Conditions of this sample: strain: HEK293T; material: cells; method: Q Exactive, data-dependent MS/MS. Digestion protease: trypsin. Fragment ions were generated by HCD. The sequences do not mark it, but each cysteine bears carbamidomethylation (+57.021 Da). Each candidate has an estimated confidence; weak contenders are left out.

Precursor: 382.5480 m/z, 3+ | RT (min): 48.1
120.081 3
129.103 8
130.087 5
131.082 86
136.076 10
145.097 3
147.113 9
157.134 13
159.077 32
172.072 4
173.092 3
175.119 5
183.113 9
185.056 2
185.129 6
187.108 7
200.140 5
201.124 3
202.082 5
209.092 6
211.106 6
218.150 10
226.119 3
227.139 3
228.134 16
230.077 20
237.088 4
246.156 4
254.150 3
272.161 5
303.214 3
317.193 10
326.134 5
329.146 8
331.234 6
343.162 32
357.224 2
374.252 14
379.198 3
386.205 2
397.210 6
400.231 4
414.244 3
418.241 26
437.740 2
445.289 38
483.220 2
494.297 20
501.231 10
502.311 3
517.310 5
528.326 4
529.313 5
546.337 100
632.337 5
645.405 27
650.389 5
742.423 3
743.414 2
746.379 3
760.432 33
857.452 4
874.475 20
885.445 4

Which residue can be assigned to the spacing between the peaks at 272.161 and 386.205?
Spacing 114.044 -> asparagine (N), residue mass 114.043.

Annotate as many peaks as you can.
- y5, 546.337
- a2, 131.082
- y4, 445.289
- y7, 760.432
- b2, 159.077
- int. LND, 343.162
- y6, 645.405
- int. ND, 230.077
- y8, 874.475
- int. LN, 228.134
- y3, 374.252
- int. AL-CO, 157.134
- b5, 501.231
- y1, 147.113
- int. VT-H2O, 183.113
- int. NDV, 329.146
- y1-H2O, 129.103
- int. AL, 185.129
- int. ND-CO, 202.082
- int. LN-CO, 200.140
- b3, 272.161
- y1-NH3, 130.087
- y5-NH3, 529.313
- y8-NH3, 857.452
- int. TAAR, 400.231
- y5-H2O, 528.326
- y2, 303.214
- int. VT, 201.124
- int. TA, 173.092
- b3-H2O, 254.150
- int. TA-CO, 145.097
- y7-H2O, 742.423
- b4, 386.205
- y8²⁺, 437.740
- y3-NH3, 357.224
- b5-H2O, 483.220

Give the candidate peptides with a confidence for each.
1) SALNDVTAARK: 0.99